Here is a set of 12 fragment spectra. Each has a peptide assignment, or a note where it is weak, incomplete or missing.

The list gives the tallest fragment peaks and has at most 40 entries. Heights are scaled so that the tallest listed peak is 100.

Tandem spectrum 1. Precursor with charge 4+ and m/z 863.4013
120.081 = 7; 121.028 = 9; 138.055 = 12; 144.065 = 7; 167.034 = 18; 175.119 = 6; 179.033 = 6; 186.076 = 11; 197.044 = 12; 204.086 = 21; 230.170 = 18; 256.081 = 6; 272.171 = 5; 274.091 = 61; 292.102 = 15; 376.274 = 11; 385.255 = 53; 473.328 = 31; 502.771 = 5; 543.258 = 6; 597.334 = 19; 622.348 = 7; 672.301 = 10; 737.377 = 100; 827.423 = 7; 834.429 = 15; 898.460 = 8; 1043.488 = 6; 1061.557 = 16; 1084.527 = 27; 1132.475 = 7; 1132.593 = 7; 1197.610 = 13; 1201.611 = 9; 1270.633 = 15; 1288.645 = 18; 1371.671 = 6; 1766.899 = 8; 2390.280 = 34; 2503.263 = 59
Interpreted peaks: {"y1 +R": 175.119, "y3 +PL": 385.255, "y5 +PD": 597.334, "y7 +TE": 827.423, "y8 +A": 898.460, "y10 +GE": 1084.527, "y11 +L": 1197.610, "y13 +SS": 1371.671, "y18": 1766.899, "b4": 622.348, "b5 +D": 737.377, "b6 +P": 834.429, "b8++ +LG": 502.771, "b9 +G": 1061.557, "b10 +A": 1132.593, "b11-H2O": 1201.611, "b12-H2O": 1288.645, "HexNAc fragment oxonium": 138.055, "HexNAc fragment oxonium": 144.065, "HexNAc-H2O oxonium": 186.076, "HexNAc oxonium": 204.086, "NeuAc-H2O oxonium": 274.091, "NeuAc oxonium": 292.102, "Y0": 2503.263, "tag ion": 230.170}
Interpretation: (tmt)-TGPHDPLGGASSLGEATEPDPLR with O-linked sugar of composition HexNAc1Hex1NeuAc2 (+947.323 Da) (unlocalised)
How sure: 90%

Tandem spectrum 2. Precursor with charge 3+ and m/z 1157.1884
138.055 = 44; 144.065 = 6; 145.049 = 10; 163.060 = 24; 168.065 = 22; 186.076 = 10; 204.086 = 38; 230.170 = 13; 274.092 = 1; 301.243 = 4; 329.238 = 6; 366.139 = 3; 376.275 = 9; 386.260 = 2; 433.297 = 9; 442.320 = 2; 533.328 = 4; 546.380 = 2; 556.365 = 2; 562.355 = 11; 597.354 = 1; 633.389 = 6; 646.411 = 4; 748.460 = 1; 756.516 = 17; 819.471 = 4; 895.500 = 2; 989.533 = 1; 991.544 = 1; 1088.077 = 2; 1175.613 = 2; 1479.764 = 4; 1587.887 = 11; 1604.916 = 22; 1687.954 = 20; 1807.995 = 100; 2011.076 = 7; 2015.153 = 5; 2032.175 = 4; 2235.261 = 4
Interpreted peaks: {"y1 +K(tmt)": 376.275, "y2 +W": 562.355, "y3 +A": 633.389, "y4 +W": 819.471, "b1 +(tmt)-V": 329.238, "b2 +I": 442.320, "b3 +N": 556.365, "a1": 301.243, "HexNAc fragment oxonium": 138.055, "HexNAc fragment oxonium": 144.065, "HexNAc-2H2O oxonium": 168.065, "HexNAc-H2O oxonium": 186.076, "HexNAc oxonium": 204.086, "HexHexNAc oxonium": 366.139, "Y0": 1604.916, "Y1": 1807.995, "Y2": 2011.076, "tag ion": 230.170}
Interpretation: (tmt)-VIN(HexNAc2Hex9)ETWAWK(tmt)
How sure: 90%

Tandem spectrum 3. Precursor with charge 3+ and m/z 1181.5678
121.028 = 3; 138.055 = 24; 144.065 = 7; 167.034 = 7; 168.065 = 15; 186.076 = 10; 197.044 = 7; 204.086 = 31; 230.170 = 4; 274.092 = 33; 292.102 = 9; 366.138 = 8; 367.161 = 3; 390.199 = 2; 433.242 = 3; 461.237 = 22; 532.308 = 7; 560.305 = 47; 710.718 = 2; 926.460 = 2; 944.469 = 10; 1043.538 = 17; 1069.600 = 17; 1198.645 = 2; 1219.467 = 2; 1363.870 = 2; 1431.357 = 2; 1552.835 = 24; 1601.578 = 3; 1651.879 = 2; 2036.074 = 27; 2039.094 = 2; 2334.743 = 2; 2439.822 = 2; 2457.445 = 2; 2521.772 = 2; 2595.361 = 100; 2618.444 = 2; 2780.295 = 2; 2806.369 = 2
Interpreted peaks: none made
Interpretation: unidentified

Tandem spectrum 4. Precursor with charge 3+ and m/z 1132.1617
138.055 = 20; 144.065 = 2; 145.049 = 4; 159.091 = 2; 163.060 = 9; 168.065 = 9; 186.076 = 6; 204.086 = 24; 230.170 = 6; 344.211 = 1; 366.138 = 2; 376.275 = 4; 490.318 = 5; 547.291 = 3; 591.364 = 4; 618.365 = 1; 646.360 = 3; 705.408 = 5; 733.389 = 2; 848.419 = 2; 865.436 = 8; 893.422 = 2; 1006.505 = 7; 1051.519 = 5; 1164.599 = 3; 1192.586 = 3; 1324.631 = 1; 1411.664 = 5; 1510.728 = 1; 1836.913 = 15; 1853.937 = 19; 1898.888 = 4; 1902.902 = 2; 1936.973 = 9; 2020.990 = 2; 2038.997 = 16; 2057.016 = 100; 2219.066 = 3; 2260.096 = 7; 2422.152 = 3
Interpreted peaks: {"y1 +K(tmt)": 376.275, "y2 +N": 490.318, "y3 +T": 591.364, "y4 +N": 705.408, "y5 +C(cam)": 865.436, "y6 +W": 1051.519, "y7 +L": 1164.599, "y8 +C(cam)": 1324.631, "y9 +S": 1411.664, "y10 +V": 1510.728, "b1 +(tmt)-N": 344.211, "y5-NH3": 848.419, "HexNAc fragment oxonium": 138.055, "HexNAc fragment oxonium": 144.065, "HexNAc-2H2O oxonium": 168.065, "HexNAc-H2O oxonium": 186.076, "HexNAc oxonium": 204.086, "HexHexNAc oxonium": 366.138, "Y0": 1853.937, "Y1": 2057.016, "Y2": 2260.096, "Y3": 2422.152, "imm W": 159.091, "tag ion": 230.170}
Interpretation: (tmt)-N(HexNAc2Hex7)VSC(cam)LWC(cam)NTNK(tmt)
How sure: 90%

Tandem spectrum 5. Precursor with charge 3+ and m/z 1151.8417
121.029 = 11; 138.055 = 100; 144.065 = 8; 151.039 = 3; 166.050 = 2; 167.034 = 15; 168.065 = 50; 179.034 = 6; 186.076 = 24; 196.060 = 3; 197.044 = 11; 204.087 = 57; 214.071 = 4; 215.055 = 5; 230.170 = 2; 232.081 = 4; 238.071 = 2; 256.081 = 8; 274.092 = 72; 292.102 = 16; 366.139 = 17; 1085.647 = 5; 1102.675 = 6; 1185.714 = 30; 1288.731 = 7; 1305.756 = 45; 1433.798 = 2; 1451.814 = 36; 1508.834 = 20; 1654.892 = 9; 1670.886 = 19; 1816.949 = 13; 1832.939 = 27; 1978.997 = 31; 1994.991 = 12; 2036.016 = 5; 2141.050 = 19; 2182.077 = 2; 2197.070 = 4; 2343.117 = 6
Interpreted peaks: none made
Interpretation: no peptide assigned

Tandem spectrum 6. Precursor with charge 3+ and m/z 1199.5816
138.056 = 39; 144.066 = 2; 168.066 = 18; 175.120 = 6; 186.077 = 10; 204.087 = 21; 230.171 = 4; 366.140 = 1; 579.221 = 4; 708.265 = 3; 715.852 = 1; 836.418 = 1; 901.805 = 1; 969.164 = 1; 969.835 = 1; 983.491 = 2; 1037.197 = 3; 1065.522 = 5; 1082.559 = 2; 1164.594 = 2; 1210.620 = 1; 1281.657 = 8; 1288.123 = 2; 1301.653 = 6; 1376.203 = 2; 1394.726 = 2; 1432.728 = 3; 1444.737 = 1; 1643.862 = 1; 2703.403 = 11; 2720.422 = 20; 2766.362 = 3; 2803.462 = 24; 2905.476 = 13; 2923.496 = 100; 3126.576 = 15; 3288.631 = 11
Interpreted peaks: {"y1 +R": 175.120, "y4 +EC(cam)D": 579.221, "y5 +E": 708.265, "y6 +K(tmt)": 1065.522, "y7 +V": 1164.594, "y8 +H": 1301.653, "y9++ +E": 715.852, "HexNAc fragment oxonium": 138.056, "HexNAc fragment oxonium": 144.066, "HexNAc-2H2O oxonium": 168.066, "HexNAc-H2O oxonium": 186.077, "HexNAc oxonium": 204.087, "HexHexNAc oxonium": 366.140, "Y0": 2720.422, "Y1": 2923.496, "Y2": 3126.576, "Y3": 3288.631, "tag ion": 230.171}
Interpretation: (tmt)-TNSTFVQALVEHVK(tmt)EEC(cam)DR, glycosylated (about 876 Da of glycan, composition uncertain)
How sure: 90%

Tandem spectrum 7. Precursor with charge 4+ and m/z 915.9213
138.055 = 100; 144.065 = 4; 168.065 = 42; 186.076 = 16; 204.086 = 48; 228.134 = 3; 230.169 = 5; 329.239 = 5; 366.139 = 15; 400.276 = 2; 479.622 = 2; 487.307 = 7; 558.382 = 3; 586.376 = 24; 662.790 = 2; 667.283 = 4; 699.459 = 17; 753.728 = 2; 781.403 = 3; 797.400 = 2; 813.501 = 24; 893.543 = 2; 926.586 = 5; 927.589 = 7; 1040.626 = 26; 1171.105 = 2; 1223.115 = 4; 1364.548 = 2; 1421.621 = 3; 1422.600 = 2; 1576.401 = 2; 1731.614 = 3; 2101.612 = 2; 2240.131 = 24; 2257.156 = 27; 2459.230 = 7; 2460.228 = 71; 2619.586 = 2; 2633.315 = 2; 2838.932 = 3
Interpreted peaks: {"y6": 667.283, "b1 +(tmt)-V": 329.239, "b2 +A": 400.276, "b3 +S": 487.307, "b4 +V": 586.376, "b5 +I": 699.459, "b6 +N": 813.501, "b7 +I": 926.586, "b8 +N": 1040.626, "a4": 558.382, "HexNAc fragment oxonium": 138.055, "HexNAc fragment oxonium": 144.065, "HexNAc-2H2O oxonium": 168.065, "HexNAc-H2O oxonium": 186.076, "HexNAc oxonium": 204.086, "HexHexNAc oxonium": 366.139, "Y0": 2257.156, "Y1": 2460.228, "IN internal": 228.134, "tag ion": 230.169}
Interpretation: (tmt)-VASVININPNTTHSTGSC(cam)R, glycosylated (about 1404 Da of glycan, composition uncertain)
How sure: 90%

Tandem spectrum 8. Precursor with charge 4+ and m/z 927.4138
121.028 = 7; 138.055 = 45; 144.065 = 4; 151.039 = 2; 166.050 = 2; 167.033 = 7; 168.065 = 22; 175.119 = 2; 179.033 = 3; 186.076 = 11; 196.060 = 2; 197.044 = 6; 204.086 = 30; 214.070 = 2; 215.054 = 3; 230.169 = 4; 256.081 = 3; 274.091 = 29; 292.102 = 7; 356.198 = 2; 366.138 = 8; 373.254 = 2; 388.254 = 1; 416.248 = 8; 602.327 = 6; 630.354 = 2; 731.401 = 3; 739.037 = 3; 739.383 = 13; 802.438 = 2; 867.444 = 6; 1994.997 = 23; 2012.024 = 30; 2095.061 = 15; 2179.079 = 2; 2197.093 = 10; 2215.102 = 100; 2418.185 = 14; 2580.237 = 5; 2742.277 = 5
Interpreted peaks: {"y1 +R": 175.119, "y3 +VV": 373.254, "y5 +QE": 630.354, "y6 +T": 731.401, "y7 +A": 802.438, "b1 +(tmt)-W": 416.248, "b2 +W": 602.327, "b3 +H": 739.383, "b4 +Q": 867.444, "a1": 388.254, "HexNAc fragment oxonium": 138.055, "HexNAc fragment oxonium": 144.065, "HexNAc-2H2O oxonium": 168.065, "HexNAc-H2O oxonium": 186.076, "HexNAc oxonium": 204.086, "NeuAc-H2O oxonium": 274.091, "NeuAc oxonium": 292.102, "HexHexNAc oxonium": 366.138, "Y1+++": 739.037, "Y0": 2012.024, "Y1": 2215.102, "Y2": 2418.185, "Y3": 2580.237, "Y4": 2742.277, "tag ion": 230.169}
Interpretation: (tmt)-WWHQQTN(HexNAc3Hex4Fuc1NeuAc1)ATQEVVR
How sure: 90%

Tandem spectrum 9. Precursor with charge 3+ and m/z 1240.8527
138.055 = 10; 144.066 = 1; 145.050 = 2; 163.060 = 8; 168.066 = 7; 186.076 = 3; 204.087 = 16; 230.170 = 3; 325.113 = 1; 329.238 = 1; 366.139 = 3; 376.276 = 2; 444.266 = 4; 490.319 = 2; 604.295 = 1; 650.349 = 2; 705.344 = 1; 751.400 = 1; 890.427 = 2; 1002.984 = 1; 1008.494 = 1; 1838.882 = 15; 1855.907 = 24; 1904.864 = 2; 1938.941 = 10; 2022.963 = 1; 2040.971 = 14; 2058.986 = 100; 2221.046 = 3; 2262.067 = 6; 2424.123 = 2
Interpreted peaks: {"y1 +K(tmt)": 376.276, "y2 +N": 490.319, "y3 +C(cam)": 650.349, "y4 +T": 751.400, "b1 +(tmt)-V": 329.238, "b2 +D": 444.266, "b3 +C(cam)": 604.295, "b4 +T": 705.344, "b6 +AN": 890.427, "HexNAc fragment oxonium": 138.055, "HexNAc fragment oxonium": 144.066, "HexNAc-2H2O oxonium": 168.066, "HexNAc-H2O oxonium": 186.076, "HexNAc oxonium": 204.087, "HexHexNAc oxonium": 366.139, "Y0": 1855.907, "Y1": 2058.986, "Y2": 2262.067, "Y3": 2424.123, "tag ion": 230.170}
Interpretation: (tmt)-VDC(cam)TANTN(HexNAc2Hex9)TC(cam)NK(tmt)
How sure: 90%

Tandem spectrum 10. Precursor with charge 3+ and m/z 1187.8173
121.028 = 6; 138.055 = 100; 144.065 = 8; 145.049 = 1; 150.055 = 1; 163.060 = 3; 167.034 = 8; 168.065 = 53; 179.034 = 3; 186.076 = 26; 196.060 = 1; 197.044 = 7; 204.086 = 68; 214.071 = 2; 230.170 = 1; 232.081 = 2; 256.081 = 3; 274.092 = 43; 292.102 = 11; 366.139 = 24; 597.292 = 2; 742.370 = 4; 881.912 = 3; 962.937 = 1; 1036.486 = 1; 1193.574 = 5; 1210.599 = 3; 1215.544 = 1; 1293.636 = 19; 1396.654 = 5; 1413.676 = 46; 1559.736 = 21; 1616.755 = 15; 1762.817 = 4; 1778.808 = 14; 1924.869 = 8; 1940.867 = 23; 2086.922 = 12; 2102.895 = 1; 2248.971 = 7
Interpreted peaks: none made
Interpretation: none found

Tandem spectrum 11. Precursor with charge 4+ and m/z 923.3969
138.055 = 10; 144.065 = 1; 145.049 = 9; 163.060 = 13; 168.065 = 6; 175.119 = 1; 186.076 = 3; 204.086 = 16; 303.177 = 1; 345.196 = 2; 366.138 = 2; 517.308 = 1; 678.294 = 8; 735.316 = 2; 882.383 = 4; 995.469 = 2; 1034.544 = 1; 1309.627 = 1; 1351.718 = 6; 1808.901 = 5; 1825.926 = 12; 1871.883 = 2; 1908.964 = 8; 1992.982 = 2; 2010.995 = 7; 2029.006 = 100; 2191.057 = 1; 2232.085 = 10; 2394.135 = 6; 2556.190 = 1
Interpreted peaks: {"y1 +R": 175.119, "y2 +Q": 303.177, "y4 +TI": 517.308, "b1 +(tmt)-D": 345.196, "b4 +MSD": 678.294, "b5 +G": 735.316, "b6 +F": 882.383, "b7 +I": 995.469, "b10 +SNL": 1309.627, "HexNAc fragment oxonium": 138.055, "HexNAc fragment oxonium": 144.065, "HexNAc-2H2O oxonium": 168.065, "HexNAc-H2O oxonium": 186.076, "HexNAc oxonium": 204.086, "HexHexNAc oxonium": 366.138, "Y0": 1825.926, "Y1": 2029.006, "Y2": 2232.085, "Y3": 2394.135, "Y4": 2556.190}
Interpretation: (tmt)-DMSDGFISN(HexNAc2Hex9)LTIQR
How sure: 90%

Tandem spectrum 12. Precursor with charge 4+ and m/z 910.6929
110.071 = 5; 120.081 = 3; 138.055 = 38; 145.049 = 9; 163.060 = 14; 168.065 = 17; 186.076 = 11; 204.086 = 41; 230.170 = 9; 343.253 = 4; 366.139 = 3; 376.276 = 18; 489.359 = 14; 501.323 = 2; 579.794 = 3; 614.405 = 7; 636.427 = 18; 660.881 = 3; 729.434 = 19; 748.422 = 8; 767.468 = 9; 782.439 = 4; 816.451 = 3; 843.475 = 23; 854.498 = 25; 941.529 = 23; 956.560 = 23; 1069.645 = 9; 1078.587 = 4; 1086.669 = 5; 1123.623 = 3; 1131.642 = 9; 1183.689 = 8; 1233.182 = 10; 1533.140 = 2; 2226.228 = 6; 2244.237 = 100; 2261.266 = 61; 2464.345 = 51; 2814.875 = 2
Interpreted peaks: {"y1 +K(tmt)": 376.276, "y2 +L": 489.359, "y3 +F": 636.427, "y4 +M": 767.468, "y5 +S": 854.498, "y6 +S": 941.529, "y7 +H": 1078.587, "b1 +(tmt)-L": 343.253, "b3 +SA": 501.323, "b4 +L": 614.405, "b5 +D": 729.434, "b6 +N": 843.475, "b7 +L": 956.560, "b8 +L": 1069.645, "b9 +N": 1183.689, "b10++ +H": 660.881, "HexNAc fragment oxonium": 138.055, "HexNAc-2H2O oxonium": 168.065, "HexNAc-H2O oxonium": 186.076, "HexNAc oxonium": 204.086, "HexHexNAc oxonium": 366.139, "Y0": 2261.266, "Y1": 2464.345, "imm H": 110.071, "imm F": 120.081, "tag ion": 230.170}
Interpretation: (tmt)-LSALDNLLN(HexNAc2Hex6)HSSMFLK(tmt)
How sure: 90%

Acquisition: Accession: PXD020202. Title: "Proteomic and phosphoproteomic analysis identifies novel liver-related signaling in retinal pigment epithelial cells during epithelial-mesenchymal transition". Organism: Homo sapiens. Digestion enzyme: trypsin. Source instrument: Q Exactive. Note that fragments of known charge are reported as if singly charged.